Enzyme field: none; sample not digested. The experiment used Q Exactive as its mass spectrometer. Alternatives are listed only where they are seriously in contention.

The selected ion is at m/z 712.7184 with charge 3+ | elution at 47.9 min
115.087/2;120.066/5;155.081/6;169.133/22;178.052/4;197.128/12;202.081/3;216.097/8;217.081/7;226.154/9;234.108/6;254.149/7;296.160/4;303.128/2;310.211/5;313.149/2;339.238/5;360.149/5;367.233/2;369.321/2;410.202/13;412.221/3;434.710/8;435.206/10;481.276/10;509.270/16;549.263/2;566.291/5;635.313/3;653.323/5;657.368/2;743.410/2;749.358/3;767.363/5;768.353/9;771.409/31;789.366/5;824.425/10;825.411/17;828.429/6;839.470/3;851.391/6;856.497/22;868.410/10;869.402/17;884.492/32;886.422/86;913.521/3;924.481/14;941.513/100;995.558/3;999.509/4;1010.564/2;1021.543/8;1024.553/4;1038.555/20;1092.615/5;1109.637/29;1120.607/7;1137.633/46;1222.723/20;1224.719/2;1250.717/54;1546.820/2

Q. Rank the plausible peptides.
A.
  LVRSSNNLGPVLPPTNVGSNT 0.99

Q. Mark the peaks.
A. b9 941.513 | y9 886.422 | b12 1250.717 | b11 1137.633 | b8 884.492 | b7 771.409 | a11 1109.637 | int. PV-CO 169.133 | a8 856.497 | a12 1222.723 | y9-NH3 869.402 | int. PPTNV 509.270 | b9-NH3 924.481 | int. PPTN 410.202 | int. PV 197.128 | y9-H2O 868.410 | b10-NH3 1021.543 | y2-H2O 216.097 | int. GPV 254.149 | y2-NH3 217.081 | b11-NH3 1120.607 | int. GP 155.081 | y2 234.108 | int. PPTNVG 566.291 | y1 120.066 | y8 789.366 | int. PVL 310.211 | y4-H2O 360.149 | y10 999.509 | int. PPT 296.160 | a9 913.521 | int. PTNV 412.221 | int. SN 202.081 | int. LGPV 367.233 | b6 657.368 | y3-H2O 303.128 | a7 743.410 | int. PTN 313.149

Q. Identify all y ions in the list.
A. y1, y2, y8, y9 and y10.

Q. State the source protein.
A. Islet amyloid polypeptide (Iapp, P12968, Mus musculus), residues 53 to 73.

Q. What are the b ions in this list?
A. b6, b7, b8, b9, b11 and b12.

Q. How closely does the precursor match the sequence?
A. The error is -0.1 ppm, given a calculated m/z of 712.7184.